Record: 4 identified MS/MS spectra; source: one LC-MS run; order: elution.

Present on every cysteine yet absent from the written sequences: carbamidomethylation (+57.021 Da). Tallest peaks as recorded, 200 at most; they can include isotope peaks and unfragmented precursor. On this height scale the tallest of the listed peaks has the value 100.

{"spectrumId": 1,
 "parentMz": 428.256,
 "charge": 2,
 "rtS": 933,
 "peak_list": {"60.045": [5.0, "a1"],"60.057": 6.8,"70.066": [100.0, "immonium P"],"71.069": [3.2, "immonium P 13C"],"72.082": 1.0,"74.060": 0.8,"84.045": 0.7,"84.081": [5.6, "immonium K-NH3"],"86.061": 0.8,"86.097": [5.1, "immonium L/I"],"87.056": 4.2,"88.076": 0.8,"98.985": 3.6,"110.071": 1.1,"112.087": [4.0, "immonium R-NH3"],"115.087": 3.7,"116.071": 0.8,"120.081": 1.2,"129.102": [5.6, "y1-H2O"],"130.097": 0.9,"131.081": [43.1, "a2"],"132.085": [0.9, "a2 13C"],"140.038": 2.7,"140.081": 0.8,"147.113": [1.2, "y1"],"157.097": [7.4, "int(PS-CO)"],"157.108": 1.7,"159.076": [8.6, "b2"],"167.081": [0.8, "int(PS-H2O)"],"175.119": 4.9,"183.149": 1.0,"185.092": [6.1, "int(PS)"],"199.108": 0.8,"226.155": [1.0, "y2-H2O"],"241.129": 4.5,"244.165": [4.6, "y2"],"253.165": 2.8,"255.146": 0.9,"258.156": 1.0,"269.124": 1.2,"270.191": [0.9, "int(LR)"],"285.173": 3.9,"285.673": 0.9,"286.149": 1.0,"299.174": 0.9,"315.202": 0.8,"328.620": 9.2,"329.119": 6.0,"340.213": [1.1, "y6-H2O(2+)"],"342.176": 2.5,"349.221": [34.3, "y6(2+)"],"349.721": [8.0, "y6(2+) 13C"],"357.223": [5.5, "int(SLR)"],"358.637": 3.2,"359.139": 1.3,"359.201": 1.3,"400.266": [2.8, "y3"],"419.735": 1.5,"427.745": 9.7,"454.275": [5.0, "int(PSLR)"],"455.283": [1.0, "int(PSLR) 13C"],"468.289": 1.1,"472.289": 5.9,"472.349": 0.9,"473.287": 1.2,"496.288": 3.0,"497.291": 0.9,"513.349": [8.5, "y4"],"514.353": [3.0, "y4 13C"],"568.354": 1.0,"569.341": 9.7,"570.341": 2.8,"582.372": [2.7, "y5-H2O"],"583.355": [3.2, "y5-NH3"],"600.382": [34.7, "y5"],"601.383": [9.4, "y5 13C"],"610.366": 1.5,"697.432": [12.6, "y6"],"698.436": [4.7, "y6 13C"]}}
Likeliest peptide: SAPSLRPK
Probability: 0.99

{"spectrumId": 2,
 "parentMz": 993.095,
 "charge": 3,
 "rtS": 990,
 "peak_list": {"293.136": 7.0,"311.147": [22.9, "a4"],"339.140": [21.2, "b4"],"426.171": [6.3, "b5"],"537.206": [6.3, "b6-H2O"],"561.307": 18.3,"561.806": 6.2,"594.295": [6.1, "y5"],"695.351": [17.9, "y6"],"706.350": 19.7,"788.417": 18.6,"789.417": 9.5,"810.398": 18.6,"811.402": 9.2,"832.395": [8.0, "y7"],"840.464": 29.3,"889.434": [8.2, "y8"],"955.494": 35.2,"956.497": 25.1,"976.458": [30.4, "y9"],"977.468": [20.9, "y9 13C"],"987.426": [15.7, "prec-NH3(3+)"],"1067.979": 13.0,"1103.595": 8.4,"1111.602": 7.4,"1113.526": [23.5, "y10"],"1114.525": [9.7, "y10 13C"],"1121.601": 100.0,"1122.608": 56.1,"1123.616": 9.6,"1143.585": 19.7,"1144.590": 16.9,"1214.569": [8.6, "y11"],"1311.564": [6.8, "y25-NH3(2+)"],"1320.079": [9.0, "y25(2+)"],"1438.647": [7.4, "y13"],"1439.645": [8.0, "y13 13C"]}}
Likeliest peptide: GSGHSESSDSEVHSGVSHTHSGHTYGQAR
Probability: 0.90

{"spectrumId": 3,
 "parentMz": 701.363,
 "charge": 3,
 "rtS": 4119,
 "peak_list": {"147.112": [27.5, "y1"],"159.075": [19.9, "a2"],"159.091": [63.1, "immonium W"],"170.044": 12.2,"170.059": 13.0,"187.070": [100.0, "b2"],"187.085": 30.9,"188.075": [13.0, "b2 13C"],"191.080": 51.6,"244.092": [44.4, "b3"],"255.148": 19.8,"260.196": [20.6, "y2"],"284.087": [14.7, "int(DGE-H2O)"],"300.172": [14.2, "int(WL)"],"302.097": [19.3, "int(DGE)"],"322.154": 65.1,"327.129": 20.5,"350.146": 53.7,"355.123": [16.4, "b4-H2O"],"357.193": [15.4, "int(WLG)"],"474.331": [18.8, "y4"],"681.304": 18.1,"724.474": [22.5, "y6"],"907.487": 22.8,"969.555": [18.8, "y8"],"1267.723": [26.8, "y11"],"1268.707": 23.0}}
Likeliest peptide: ADGEYWLGLQNMHLLTLK
Probability: 0.90

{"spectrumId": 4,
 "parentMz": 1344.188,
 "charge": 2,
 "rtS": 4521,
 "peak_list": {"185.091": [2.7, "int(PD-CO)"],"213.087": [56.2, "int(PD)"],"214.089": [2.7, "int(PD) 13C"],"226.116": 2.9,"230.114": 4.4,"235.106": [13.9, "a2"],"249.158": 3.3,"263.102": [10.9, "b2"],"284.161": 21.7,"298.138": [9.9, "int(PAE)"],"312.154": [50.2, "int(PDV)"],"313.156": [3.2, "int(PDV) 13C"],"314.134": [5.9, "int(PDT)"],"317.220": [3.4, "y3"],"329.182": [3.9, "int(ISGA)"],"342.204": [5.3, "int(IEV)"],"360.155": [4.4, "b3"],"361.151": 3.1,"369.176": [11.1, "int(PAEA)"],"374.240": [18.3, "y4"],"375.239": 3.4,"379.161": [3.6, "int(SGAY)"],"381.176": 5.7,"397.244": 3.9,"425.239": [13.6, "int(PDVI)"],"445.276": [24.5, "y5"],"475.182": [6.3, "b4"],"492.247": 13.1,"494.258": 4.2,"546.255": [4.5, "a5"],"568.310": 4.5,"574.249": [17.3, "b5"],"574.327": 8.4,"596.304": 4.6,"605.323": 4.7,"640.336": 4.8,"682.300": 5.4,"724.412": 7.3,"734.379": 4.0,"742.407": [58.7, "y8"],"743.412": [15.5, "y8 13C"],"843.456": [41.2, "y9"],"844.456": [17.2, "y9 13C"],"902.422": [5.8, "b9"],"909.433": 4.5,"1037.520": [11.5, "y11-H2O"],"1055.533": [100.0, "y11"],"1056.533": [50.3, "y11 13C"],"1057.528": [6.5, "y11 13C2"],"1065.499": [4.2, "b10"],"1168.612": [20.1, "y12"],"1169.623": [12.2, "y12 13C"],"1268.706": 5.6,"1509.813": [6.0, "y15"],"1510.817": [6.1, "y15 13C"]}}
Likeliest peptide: DFPDVISGAYIIEVIPDTPAEAGGLK
Probability: 0.99

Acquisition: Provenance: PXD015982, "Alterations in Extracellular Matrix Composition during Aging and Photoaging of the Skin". The specimen is from Homo sapiens. The study examines how intrinsic aging and photoaging change the proteomic composition of the human dermal extracellular matrix. Skin from six donors in two groups (likely young and aged) was sampled at the hip, the inner arm (sun-protected) and the forearm (sun-exposed). Each sample was split into sequential cellular, soluble ECM and insoluble ECM fractions, which were analysed separately. The sample: material: skin, forearm (sun-exposed). The proteins underwent trypsin digestion. Instrument for these spectra: LTQ Orbitrap Velos.